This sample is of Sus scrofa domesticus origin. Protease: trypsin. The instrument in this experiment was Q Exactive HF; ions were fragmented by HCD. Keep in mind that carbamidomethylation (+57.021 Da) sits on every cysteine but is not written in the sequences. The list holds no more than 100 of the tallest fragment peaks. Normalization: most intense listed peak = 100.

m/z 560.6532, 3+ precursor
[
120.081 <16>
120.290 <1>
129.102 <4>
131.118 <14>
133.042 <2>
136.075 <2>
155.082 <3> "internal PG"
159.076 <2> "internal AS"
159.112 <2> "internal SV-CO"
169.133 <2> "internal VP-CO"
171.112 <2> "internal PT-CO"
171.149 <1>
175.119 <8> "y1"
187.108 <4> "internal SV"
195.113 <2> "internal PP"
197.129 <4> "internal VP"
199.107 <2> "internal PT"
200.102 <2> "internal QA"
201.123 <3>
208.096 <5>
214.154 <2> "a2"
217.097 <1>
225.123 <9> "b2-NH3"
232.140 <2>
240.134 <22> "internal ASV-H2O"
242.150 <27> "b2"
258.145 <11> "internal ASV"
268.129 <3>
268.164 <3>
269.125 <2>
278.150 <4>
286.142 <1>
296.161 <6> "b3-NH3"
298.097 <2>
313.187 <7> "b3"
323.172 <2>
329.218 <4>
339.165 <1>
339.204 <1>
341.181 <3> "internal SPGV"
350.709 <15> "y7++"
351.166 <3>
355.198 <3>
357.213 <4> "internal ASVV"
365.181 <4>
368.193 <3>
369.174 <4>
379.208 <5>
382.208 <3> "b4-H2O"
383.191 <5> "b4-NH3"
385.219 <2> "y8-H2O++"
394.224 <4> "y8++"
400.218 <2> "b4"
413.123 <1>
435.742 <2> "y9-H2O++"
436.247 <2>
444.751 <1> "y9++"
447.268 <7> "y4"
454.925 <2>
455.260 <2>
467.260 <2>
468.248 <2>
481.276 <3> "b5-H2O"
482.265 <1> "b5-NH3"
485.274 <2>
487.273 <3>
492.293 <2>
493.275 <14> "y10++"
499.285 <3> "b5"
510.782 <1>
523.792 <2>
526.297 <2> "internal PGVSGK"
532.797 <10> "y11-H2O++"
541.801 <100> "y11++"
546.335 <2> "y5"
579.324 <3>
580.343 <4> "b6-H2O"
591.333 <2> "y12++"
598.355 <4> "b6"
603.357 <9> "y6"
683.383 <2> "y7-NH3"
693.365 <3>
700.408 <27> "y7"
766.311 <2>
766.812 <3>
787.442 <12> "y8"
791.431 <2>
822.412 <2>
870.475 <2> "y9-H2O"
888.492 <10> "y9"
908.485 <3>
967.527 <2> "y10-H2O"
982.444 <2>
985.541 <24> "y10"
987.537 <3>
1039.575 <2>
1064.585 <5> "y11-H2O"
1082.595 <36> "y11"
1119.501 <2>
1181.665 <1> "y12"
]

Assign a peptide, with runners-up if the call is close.
#1 LQASVVPPTSPGVSGKR, 99%
Likely also present: FDCHHCENSLFGR/3 at m/z 560.23, with 232.140 is y2, 379.208 is y3, 492.293 is y4, 579.324 is y5, 693.365 is y6, 822.412 is y7, 982.444 is y8, 1119.501 is y9